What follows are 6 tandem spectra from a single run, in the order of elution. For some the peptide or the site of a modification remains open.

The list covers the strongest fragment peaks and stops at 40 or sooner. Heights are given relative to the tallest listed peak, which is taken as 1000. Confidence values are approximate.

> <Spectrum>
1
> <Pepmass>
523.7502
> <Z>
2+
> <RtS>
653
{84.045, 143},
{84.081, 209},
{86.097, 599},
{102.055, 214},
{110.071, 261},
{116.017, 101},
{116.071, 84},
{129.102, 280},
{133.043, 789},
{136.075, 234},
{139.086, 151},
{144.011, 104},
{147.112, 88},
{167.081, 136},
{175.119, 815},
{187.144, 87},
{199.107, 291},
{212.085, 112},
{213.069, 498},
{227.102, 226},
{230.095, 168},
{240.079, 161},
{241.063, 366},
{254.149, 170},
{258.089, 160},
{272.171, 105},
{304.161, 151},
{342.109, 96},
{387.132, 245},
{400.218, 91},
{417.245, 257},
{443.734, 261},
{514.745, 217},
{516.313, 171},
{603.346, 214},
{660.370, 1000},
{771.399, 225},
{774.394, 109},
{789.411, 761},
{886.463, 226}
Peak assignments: 84.045 (E-H2O immonium), 86.097 (L/I immonium), 102.055 (E immonium), 133.043 (a1), 175.119 (y1), 199.107 (internal PE-CO), 227.102 (internal PE), 230.095 (a2), 240.079 (b2-H2O), 258.089 (b2), 304.161 (y2), 387.132 (b3), 400.218 (y3-NH3), 417.245 (y3), 443.734 (y8²⁺), 514.745 (prec-H2O²⁺), 516.313 (y4), 603.346 (y5), 660.370 (y6), 771.399 (y7-H2O), 789.411 (y7), 886.463 (y8)
Interpretation: C(cam)PEGSVLER
Confidence in the match: 0.99
Theoretical neutral mass: 1045.4862 Da
Precursor mass error: -0.4 ppm
Peptide ends: one end was not made by the enzyme

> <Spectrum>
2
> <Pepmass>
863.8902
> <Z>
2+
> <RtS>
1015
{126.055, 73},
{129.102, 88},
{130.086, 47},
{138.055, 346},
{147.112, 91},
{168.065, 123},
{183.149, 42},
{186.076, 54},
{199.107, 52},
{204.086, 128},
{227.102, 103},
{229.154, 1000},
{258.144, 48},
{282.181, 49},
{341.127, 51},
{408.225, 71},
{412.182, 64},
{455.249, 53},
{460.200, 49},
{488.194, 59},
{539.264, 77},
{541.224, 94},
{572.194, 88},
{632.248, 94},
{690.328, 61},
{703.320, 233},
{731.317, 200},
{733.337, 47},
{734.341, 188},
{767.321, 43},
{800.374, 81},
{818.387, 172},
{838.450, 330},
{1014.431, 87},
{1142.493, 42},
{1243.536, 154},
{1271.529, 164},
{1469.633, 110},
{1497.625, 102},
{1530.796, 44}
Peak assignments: 129.102 (y1-H2O), 130.086 (y1-NH3), 147.112 (y1), 258.144 (y2-H2O), 690.328 (y5), 733.337 (y12²⁺)
Interpretation: TC(cam)EQGPHQVPWMEK
Confidence in the match: 0.55

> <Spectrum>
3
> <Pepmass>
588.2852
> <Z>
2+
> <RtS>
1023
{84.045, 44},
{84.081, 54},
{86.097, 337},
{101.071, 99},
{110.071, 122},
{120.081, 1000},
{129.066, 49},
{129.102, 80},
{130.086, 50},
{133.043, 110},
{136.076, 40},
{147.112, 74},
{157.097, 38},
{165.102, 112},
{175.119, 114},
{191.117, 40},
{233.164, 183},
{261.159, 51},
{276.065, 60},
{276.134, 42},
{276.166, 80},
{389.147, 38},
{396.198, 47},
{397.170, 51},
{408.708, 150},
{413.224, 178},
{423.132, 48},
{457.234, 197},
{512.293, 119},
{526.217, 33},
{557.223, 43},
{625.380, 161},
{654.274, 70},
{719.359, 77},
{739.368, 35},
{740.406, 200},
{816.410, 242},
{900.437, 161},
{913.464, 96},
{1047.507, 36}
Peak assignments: 86.097 (L/I immonium), 101.071 (a2), 110.071 (H immonium), 120.081 (F immonium), 129.066 (b2), 133.043 (C(cam) immonium), 175.119 (y1), 276.065 (internal C(cam)D), 276.134 (b3), 276.166 (y2), 389.147 (internal C(cam)DL), 396.198 (y3-NH3), 413.224 (y3), 423.132 (internal FC(cam)D), 512.293 (y4), 625.380 (y5), 740.406 (y6), 900.437 (y7), 1047.507 (y8)
Interpretation: GAFC(cam)DLVHTR
Confidence in the match: 0.99
Theoretical neutral mass: 1174.5553 Da
Precursor mass error: +0.4 ppm
Peptide ends: one end was not made by the enzyme

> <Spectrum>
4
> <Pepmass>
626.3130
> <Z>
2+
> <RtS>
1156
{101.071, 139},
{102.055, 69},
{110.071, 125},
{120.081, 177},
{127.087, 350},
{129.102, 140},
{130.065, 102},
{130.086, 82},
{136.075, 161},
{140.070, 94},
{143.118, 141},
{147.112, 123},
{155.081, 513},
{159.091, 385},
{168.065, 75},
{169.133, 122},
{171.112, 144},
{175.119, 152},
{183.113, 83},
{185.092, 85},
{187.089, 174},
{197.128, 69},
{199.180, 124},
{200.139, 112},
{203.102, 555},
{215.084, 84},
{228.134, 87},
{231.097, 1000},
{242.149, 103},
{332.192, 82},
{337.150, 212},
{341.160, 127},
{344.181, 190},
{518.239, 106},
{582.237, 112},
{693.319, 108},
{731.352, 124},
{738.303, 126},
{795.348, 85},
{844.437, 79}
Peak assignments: 102.055 (E immonium), 129.102 (y1-H2O), 130.086 (y1-NH3), 147.112 (y1), 200.139 (y2-H2O), 203.102 (a2), 231.097 (b2), 332.192 (y3), 341.160 (y6²⁺), 344.181 (b3), 518.239 (y5-CH4SO), 582.237 (y5), 731.352 (y7-CH4SO), 795.348 (y7), 844.437 (y8-CH4SO)
Interpretation: TELLNVCM(ox)NAK
Confidence in the match: 0.99
Theoretical neutral mass: 1250.5999 Da
Precursor mass error: +9.2 ppm

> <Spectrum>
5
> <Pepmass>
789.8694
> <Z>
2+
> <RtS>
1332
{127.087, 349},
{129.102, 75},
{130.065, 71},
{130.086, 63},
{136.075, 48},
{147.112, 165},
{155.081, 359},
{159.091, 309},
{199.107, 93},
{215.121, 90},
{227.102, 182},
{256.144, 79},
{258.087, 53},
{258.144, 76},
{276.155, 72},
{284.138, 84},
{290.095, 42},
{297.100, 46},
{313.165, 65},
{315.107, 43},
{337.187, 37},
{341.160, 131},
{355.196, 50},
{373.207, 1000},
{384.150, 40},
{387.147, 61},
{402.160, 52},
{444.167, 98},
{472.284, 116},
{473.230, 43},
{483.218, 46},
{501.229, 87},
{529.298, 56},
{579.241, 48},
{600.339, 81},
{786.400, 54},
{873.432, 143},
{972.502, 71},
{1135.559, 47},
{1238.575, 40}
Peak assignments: 127.087 (a2), 129.102 (y1-H2O), 130.086 (y1-NH3), 136.075 (Y immonium), 147.112 (y1), 155.081 (b2), 159.091 (W immonium), 199.107 (internal PE-CO), 227.102 (internal PE), 256.144 (internal PW-CO), 258.144 (y2-H2O), 276.155 (y2), 284.138 (internal PW), 290.095 (internal WC), 313.165 (a3), 341.160 (b3), 355.196 (y3-H2O), 373.207 (y3), 387.147 (internal PWC), 444.167 (b4), 529.298 (y5), 600.339 (y6), 786.400 (y8), 873.432 (y9), 972.502 (y10), 1135.559 (y11), 1238.575 (y12)
Interpretation: GPWCYVSGEAGVPEK
Confidence in the match: 0.99
Theoretical neutral mass: 1577.7184 Da
Precursor mass error: +3.7 ppm

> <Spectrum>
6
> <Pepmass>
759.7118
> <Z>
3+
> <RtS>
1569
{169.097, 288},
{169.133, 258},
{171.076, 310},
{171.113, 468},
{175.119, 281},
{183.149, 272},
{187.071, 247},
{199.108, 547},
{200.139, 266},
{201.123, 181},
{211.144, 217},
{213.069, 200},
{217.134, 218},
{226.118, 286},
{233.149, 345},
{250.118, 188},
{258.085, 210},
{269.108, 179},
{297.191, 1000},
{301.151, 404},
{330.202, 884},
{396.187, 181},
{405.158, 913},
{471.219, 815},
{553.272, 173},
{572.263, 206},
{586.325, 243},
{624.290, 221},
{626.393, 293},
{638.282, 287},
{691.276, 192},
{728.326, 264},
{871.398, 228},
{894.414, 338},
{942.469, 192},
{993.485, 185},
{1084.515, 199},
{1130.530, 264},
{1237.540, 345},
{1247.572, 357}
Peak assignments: 233.149 (y2), 297.191 (internal PAK), 330.202 (y3), 405.158 (b3), 553.272 (internal PSRPD), 626.393 (y6), 638.282 (b11²⁺), 728.326 (b6-NH3)
Interpretation: C(cam)PFPSRPDNGFVNYPAKPTL
Confidence in the match: 0.80

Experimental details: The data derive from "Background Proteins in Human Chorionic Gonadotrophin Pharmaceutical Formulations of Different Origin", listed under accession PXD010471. The sample originates from Homo sapiens. Proteins were proteolysed with trypsin. Instrument: Q Exactive; fragmentation: HCD.